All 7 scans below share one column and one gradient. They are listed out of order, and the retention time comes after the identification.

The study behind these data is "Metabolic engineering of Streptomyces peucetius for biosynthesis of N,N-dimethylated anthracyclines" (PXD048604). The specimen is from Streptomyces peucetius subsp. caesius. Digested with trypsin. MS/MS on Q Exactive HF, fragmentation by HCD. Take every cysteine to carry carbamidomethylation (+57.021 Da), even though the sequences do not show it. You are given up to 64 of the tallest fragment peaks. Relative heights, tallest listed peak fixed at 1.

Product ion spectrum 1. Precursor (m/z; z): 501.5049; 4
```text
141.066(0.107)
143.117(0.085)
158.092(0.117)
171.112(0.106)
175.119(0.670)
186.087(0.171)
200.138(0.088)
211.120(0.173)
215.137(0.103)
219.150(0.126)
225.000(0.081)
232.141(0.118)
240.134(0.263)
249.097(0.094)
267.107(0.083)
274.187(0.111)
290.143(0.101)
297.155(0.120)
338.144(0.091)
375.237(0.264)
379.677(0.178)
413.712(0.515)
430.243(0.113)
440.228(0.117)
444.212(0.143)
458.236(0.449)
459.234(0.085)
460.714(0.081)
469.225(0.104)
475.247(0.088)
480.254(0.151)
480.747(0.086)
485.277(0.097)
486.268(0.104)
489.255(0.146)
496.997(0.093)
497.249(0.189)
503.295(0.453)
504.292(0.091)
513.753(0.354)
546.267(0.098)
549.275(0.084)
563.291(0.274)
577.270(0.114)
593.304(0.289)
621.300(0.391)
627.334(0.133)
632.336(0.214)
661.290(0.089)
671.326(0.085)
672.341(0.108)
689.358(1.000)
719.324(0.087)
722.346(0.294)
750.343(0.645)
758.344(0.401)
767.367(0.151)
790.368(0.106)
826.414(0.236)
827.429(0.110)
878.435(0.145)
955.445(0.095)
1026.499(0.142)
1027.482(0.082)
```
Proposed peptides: {"ARETYEKVAEHGEQTVR": 0.99}
Assigned peaks:
ion	m/z
y1	175.119
y2	274.187
y3	375.237
y4	503.295
y5	632.336
y6	689.358
y7	826.414
y7^2+	413.712
y9	1026.499
y9^2+	513.753
y10^2+	563.291
y11^2+	627.334
b4	458.236
b5	621.300
b6	750.343
b7	878.435
b8^2+	489.255
y1-NH3	158.092
y4-NH3	486.268
y8-H2O^2+	469.225
b2-NH3	211.120
b4-H2O	440.228
b8-H2O^2+	480.254
b8-NH3^2+	480.747
a4	430.243
a5	593.304
a6	722.346
p-H2O^4+	496.997
p-NH3^4+	497.249
int(VA-CO)	143.117
int(VA)	171.112
int(EH-H2O)	249.097
int(EH)	267.107
int(AEH)	338.144
RT: 21.8 min

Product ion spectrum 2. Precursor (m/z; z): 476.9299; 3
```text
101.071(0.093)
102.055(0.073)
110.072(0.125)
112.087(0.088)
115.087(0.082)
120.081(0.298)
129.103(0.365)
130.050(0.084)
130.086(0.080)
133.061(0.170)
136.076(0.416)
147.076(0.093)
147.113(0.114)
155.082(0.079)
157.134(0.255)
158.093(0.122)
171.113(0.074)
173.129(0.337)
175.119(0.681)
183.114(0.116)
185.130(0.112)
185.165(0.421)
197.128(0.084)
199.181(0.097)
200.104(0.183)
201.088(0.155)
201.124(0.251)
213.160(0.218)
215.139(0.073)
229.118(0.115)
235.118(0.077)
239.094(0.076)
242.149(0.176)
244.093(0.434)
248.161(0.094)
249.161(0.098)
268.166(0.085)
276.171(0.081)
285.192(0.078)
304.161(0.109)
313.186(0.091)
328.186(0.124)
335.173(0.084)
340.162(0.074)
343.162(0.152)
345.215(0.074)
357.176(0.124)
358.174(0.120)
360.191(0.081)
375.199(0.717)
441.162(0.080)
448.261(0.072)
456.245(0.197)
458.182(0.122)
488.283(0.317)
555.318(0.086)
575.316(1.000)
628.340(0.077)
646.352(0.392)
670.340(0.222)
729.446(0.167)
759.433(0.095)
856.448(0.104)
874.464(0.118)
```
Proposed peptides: {"VLDQVDLASIAER": 0.99}
Assigned peaks:
ion	m/z
y1	175.119
y2	304.161
y3	375.199
y4	488.283
y5	575.316
y6	646.352
y7	759.433
y8	874.464
b2	213.160
b3	328.186
b4	456.245
b5	555.318
b6	670.340
y1-NH3	158.093
y3-NH3	358.174
y6-H2O	628.340
y8-H2O	856.448
a2	185.165
int(LA-CO)	157.134
int(SI-CO)	173.129
int(SI-H2O)	183.114
int(LA)	185.130
int(AE)	201.088
int(SI)	201.124
int(LD)	229.118
int(DQ)	244.093
int(DQV)	343.162
int(LDQ)	357.176
imm(Q)	101.071
imm(E)	102.055
imm(R-NH3)	112.087
RT: 49.5 min

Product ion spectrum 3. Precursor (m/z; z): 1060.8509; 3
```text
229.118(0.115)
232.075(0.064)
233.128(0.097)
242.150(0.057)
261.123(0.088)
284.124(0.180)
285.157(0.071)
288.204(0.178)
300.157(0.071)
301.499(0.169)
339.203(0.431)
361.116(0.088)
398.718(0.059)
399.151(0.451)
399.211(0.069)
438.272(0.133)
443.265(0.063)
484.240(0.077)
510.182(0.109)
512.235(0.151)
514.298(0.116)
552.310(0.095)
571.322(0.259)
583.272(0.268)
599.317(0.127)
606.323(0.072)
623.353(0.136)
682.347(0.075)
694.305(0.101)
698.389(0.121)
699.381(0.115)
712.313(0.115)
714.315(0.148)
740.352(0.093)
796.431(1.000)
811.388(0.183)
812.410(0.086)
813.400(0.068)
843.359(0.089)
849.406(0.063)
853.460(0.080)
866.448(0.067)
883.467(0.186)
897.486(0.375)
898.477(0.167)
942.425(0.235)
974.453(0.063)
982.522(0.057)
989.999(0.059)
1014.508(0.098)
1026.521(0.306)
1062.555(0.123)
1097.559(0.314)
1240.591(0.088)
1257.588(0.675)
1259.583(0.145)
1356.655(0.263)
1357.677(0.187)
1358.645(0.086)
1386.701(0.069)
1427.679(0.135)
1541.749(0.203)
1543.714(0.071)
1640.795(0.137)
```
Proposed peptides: {"VEPDADLAMPYPLQVNAVCAETPQGPELR": 0.99}
Assigned peaks:
ion	m/z
y2	288.204
y4	514.298
y5	571.322
y6	699.381
y7	796.431
y7^2+	398.718
y8	897.486
y9	1026.521
y10	1097.559
y11	1257.588
y12	1356.655
y13	1427.679
y14	1541.749
y15	1640.795
y18^2+	989.999
b2	229.118
b5	512.235
b7	740.352
b8	811.388
b9	942.425
y6-NH3	682.347
a5	484.240
int(CA)	232.075
int(PY-CO)	233.128
int(LQ)	242.150
int(PY)	261.123
int(PDA)	284.124
int(VNA)	285.157
int(ADL)	300.157
int(PLQ)	339.203
int(CAE)	361.116
int(PDAD)	399.151
int(PLQV)	438.272
int(PLQVN)	552.310
int(PDADLA)	583.272
int(PYPLQ)	599.317
int(PLQVNA)	623.353
int(PYPLQV)	698.389
RT: 61.4 min

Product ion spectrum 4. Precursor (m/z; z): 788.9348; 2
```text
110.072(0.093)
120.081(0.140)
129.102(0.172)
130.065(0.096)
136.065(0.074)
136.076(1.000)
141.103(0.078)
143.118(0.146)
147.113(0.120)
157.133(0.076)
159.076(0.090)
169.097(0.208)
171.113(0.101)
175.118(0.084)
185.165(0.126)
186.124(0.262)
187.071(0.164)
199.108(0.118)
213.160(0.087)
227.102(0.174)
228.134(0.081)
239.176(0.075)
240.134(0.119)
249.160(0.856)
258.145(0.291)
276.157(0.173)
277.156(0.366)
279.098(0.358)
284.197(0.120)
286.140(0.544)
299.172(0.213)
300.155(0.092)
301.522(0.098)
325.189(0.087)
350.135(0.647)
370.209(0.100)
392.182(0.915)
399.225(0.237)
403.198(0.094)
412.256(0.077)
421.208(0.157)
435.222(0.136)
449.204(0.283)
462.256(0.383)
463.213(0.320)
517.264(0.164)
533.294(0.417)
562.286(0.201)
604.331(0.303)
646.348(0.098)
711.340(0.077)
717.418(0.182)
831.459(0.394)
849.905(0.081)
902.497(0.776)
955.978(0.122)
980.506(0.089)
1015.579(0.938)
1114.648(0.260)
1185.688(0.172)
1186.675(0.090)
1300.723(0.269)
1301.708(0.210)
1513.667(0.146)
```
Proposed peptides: {"IYDAVLANLAASVEK": 0.99}
Assigned peaks:
ion	m/z
y1	147.113
y2	276.157
y4	462.256
y5	533.294
y6	604.331
y7	717.418
y8	831.459
y9	902.497
y10	1015.579
y11	1114.648
y12	1185.688
y13	1300.723
b2	277.156
b3	392.182
b4	463.213
b5	562.286
b13	1301.708
y1-H2O	129.102
y2-H2O	258.145
a2	249.160
a4	435.222
int(AV-CO)	143.118
int(AS)	159.076
int(AV)	171.113
int(VL-CO)	185.165
int(DA)	187.071
int(VL)	213.160
int(NL)	228.134
int(YD)	279.098
int(AVL)	284.197
int(DAV)	286.140
int(LAN)	299.172
int(YDA)	350.135
int(ANLA)	370.209
int(DAVL)	399.225
int(LANL)	412.256
int(YDAV)	449.204
imm(Y)	136.076
RT: 63.5 min

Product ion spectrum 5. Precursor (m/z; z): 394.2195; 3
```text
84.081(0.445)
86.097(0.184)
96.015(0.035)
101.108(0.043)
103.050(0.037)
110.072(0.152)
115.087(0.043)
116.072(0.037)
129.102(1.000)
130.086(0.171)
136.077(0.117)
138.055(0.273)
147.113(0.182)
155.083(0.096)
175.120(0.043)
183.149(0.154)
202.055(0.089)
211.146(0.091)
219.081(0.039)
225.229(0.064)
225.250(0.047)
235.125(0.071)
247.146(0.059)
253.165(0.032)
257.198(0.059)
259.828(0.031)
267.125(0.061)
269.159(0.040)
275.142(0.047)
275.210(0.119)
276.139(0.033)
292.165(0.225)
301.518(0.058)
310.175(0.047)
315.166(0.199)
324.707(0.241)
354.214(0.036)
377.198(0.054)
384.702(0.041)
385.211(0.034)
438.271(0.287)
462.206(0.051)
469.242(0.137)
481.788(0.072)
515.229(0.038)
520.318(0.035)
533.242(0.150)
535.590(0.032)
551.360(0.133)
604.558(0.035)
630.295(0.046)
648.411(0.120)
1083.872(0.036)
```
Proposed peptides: {"AM(ox)KADPLYKK": 0.99}
Assigned peaks:
ion	m/z
y1	147.113
y2	275.210
y3	438.271
y4	551.360
y5	648.411
y5^2+	324.707
y8^2+	481.788
b2	219.081
b5	533.242
b5^2+	267.125
b6	630.295
y1-H2O	129.102
y1-NH3	130.086
y2-H2O	257.198
b2-CH4SO	155.083
b4-CH4SO	354.214
b5-CH4SO	469.242
b5-H2O	515.229
int(KAD)	315.166
int(M(ox)KAD)	462.206
imm(K-NH3)	84.081
imm(L/I)	86.097
imm(K)	101.108
imm(Y)	136.077
RT: 17.8 min

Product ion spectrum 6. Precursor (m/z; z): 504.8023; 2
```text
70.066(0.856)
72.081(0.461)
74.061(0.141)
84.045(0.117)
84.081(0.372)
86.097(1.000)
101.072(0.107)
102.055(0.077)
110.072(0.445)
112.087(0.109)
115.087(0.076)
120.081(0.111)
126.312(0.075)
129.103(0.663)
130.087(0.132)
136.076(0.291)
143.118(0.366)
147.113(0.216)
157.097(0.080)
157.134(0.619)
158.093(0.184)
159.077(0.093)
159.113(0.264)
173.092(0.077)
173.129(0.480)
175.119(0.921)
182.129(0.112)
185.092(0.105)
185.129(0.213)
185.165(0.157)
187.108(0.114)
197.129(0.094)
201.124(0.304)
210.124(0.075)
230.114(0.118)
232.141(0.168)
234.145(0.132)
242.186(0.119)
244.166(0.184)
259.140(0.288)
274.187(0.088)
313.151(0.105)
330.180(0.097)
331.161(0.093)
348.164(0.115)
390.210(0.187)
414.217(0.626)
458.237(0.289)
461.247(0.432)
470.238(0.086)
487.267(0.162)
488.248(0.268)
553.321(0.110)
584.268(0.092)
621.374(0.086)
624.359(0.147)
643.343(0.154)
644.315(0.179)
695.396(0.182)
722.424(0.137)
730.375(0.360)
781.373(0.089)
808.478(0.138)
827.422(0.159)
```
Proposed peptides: {"TVIAAAGHIR": 0.99}
Assigned peaks:
ion	m/z
y1	175.119
y5	553.321
y6	624.359
y7	695.396
y8	808.478
b2	201.124
y1-NH3	158.093
a1	74.061
a2	173.129
imm(V)	72.081
imm(L/I)	86.097
imm(H)	110.072
imm(R-NH3)	112.087
RT: 26.4 min

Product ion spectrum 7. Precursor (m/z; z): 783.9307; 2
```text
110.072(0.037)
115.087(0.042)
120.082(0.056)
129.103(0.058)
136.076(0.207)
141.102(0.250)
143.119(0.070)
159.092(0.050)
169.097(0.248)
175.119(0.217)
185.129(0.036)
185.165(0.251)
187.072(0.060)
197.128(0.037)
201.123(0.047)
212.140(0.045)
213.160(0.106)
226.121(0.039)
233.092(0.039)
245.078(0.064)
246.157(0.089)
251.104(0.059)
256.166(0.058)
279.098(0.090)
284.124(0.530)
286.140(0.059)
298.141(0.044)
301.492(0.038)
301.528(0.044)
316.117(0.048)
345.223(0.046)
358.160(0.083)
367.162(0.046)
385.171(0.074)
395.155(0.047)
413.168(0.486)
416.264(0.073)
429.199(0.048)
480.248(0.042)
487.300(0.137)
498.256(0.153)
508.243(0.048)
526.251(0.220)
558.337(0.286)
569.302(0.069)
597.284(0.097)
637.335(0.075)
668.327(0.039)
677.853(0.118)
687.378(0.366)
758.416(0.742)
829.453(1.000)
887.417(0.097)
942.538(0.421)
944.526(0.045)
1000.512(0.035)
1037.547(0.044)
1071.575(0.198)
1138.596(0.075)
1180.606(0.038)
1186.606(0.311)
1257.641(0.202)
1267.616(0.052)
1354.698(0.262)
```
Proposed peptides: {"LVPADELAAEAAAVAR": 0.99}
Assigned peaks:
ion	m/z
y1	175.119
y2	246.157
y3	345.223
y4	416.264
y5	487.300
y6	558.337
y7	687.378
y8	758.416
y9	829.453
y10	942.538
y11	1071.575
y12	1186.606
y13	1257.641
y14	1354.698
y14^2+	677.853
b2	213.160
a2	185.165
int(PA-CO)	141.102
int(PA)	169.097
int(LA)	185.129
int(AD)	187.072
int(VP)	197.128
int(DE)	245.078
int(LAA)	256.166
int(PAD)	284.124
int(ADE)	316.117
int(DEL)	358.160
int(PADE)	413.168
int(ADEL)	429.199
int(PADEL)	526.251
RT: 56.5 min